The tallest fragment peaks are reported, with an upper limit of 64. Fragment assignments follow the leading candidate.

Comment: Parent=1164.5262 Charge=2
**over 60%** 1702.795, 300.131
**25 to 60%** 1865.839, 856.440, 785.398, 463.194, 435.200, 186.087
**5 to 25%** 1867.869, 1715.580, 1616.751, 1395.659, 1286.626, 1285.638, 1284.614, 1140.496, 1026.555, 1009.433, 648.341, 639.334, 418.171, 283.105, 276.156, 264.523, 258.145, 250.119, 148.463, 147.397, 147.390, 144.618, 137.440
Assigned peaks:
276.16: y2
648.34: y6
785.40: y7
856.44: y8
1026.56: y10
1284.61: y12
1702.80: y16
1865.84: y17
186.09: b2
300.13: b3
463.19: b4
258.15: y2-H2O
1395.66: y13-H2O
283.11: b3-NH3
435.20: a4
Best match: ANNYYSTTEEEAVAHMAAVEK
Confidence in the match: very strong
Monoisotopic mass: 2327.0376 Da
Mass error: +0.1 ppm
Bonds covered: 10 of 20
From protein: DnaJ homolog subfamily C member 2 (LOC113502036, A0A7E5WEU6)
Position in protein: 349-369
Taxon: Trichoplusia ni
Order not shown by the fragments: A1-N2, S6-E9, A12-V13, M16-V19, E20-K21

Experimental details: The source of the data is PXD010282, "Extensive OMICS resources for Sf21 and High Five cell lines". Species in the dataset: Spodoptera frugiperda and Trichoplusia ni. The protease used was trypsin. Fragment peaks have been charge-reduced to 1+ wherever their charge could be determined.